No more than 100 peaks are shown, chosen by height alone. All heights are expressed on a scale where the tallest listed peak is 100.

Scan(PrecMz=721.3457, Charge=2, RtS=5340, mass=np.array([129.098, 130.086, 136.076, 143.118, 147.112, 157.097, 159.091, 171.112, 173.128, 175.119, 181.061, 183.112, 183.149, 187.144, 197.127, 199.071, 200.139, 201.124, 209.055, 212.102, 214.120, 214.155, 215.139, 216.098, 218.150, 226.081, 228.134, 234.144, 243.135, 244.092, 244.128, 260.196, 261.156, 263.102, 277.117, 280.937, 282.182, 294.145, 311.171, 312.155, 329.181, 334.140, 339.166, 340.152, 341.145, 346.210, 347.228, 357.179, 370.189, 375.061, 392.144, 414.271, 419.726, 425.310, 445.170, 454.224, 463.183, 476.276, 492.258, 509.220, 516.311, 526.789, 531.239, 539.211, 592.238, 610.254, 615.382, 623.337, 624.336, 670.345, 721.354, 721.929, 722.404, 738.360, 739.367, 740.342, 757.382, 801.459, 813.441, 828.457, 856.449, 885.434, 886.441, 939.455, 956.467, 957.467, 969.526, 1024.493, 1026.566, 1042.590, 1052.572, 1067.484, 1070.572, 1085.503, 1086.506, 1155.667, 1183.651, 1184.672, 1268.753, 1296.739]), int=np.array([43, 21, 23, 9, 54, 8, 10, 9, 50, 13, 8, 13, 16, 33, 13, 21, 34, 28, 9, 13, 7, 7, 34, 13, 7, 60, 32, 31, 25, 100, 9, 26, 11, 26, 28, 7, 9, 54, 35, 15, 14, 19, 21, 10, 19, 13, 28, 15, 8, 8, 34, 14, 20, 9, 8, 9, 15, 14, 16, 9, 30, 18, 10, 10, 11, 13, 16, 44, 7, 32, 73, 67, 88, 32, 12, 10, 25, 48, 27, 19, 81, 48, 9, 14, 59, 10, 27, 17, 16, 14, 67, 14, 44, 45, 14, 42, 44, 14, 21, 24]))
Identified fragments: 147.112 = y1 +K | 234.144 = y2 +S | 347.228 = y3 +L | 476.276 = y4 +E | 623.337 = y5 +F | 738.360 = y6 +D | 885.434 = y7 +F | 956.467 = y8 +A | 1085.503 = y9 +E | 244.092 = b2 +EN | 357.179 = b3 +I | 130.086 = y1-NH3 | 939.455 = y8-NH3 | 226.081 = b2-H2O | 339.166 = b3-H2O | 340.152 = b3-NH3 | 216.098 = a2 | 329.181 = a3 | 334.140 = int. AFD | 392.144 = int. DFE | 463.183 = int. EAFD | 539.211 = int. FDFE | 624.336 = y5 isotope | 739.367 = y6 isotope | 886.441 = y7 isotope | 957.467 = y8 isotope | 1086.506 = y9 isotope
Best match: ENIEAFDFELSK
Confidence in the match: 99%
Precursor error: -0.3 ppm
Matched intensity: 30%
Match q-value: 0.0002
Protein: NADP-dependent oxidoreductase domain-containing protein (g.36223, A0A1B6FRX0)
Observed mass: 1440.677 Da
Residues whose order the peaks leave open: E1-N2

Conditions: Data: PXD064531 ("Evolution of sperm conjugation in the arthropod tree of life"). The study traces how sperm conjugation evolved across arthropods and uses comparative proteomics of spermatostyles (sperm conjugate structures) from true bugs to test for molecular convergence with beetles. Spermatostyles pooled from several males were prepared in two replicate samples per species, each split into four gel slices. Conditions of this sample: organism: Cuerna striata; material: spermatostyles (pooled from several males); extract: SDS-PAGE gel slice, in-gel tryptic digest; fraction: gel slice 3. The sample was digested using trypsin. Instrument of acquisition: Orbitrap Fusion Lumos.